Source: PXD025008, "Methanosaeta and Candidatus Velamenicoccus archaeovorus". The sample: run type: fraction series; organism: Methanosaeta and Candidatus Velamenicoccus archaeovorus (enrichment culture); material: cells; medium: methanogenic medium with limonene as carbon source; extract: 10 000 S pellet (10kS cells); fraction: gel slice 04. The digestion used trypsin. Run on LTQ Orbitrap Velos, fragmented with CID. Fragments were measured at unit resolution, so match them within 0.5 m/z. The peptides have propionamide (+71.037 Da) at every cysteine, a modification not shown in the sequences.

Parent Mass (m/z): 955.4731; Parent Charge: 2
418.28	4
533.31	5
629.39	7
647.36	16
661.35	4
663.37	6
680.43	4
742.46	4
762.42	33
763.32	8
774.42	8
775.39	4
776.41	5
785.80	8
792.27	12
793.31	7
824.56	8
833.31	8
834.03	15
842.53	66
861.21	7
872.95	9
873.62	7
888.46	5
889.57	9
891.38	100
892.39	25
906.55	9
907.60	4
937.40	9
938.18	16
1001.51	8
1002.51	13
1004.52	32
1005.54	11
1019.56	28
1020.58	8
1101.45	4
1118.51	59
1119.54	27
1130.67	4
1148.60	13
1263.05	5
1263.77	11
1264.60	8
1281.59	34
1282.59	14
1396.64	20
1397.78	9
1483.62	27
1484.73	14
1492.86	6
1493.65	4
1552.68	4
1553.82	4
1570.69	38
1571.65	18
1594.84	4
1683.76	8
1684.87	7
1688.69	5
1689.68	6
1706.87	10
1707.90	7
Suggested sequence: LLLSSDYNIEDNDTLGK [99%]
Elemental formula: C82H132N20O32 | Theoretical neutral mass: 1908.9317 Da | Precursor error: -0.0 ppm | Share of listed intensity explained: 82% | Bonds covered: 13 of 16 | Neutral mass: 1908.932 Da | Order taken from the database: T14-L15, G16-K17
Annotated peaks: y4+ = 418.28, y5+ = 533.31, y6+ = 647.36, y7+ = 762.42, y8+ = 891.38, y9+ = 1004.52, y10+ = 1118.51, y11+ = 1281.59, y12+ = 1396.64, y13+ = 1483.62, y13++ = 742.46, y14+ = 1570.69, y14++ = 785.80, y15+ = 1683.76, y15++ = 842.53, b8+ = 906.55, b9+ = 1019.56, b10+ = 1148.60, b11+ = 1263.77, b13+ = 1492.86, b15+ = 1706.87, y10-NH3+ = 1101.45, y14-H2O+ = 1552.68, b7-H2O+ = 774.42, b8-H2O+ = 888.46, b9-H2O+ = 1001.51, b9-NH3+ = 1002.51, b10-H2O+ = 1130.67, b15-H2O+ = 1688.69, b15-NH3+ = 1689.68, y7+ iso1 = 763.32, y8+ iso1 = 892.39, b8+ iso1 = 907.60, y9+ iso1 = 1005.54, b9+ iso1 = 1020.58, y10+ iso1 = 1119.54, y11+ iso1 = 1282.59, y12+ iso1 = 1397.78, y13+ iso1 = 1484.73, y14-H2O+ iso1 = 1553.82, y14+ iso1 = 1571.65, y15+ iso1 = 1684.87, b15+ iso1 = 1707.90